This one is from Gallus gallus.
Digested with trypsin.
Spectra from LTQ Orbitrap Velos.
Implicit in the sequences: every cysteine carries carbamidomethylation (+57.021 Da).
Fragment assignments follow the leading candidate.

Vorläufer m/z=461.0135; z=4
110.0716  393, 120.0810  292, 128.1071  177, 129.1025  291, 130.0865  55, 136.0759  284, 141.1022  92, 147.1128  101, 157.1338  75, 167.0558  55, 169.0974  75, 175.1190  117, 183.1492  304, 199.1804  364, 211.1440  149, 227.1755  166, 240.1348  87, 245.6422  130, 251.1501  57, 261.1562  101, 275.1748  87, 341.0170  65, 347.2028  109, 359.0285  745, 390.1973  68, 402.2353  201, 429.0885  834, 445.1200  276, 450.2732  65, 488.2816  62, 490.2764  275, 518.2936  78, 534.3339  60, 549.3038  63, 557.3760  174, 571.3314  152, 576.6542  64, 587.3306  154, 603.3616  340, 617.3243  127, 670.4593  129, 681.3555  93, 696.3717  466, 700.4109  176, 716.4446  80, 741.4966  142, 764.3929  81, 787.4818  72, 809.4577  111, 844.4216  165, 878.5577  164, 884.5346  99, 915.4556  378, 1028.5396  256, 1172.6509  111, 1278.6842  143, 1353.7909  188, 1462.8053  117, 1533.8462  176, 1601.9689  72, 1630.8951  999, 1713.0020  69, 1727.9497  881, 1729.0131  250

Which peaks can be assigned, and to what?
147.11 y1 +K; 261.16 y2 +N; 390.20 y3 +E; 518.29 y4 +K; 681.36 y5 +Y; 844.42 y6 +Y; 915.46 y7 +A; 1028.54 y8 +I; 1278.68 y10 +HL; 1462.81 y12 +AL; 1533.85 y13 +A; 1630.90 y14 +P; 1727.95 y15 +P; 576.65 y15 3+; 211.14 b2 +LP; 450.27 b5 +PAA; 700.41 b7 +LH; 129.10 y1-H2O; 130.09 y1-NH3; 183.15 a2; 240.13 internal PAA; 490.28 internal PAALH; 587.33 internal PPAALH; 603.36 internal PAALHL; 110.07 imm(H); 136.08 imm(Y)

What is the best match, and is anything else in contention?
LPPAALHLIAYYKENK, probability 0.99

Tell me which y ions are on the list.
y1, y2, y3, y4, y5, y6, y7, y8, y10, y12, y13, y14 and y15.

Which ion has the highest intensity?
The signal at m/z 1630.8951 is annotated y14: the last 14 residues (PAALHLIAYYKENK), charge 1+.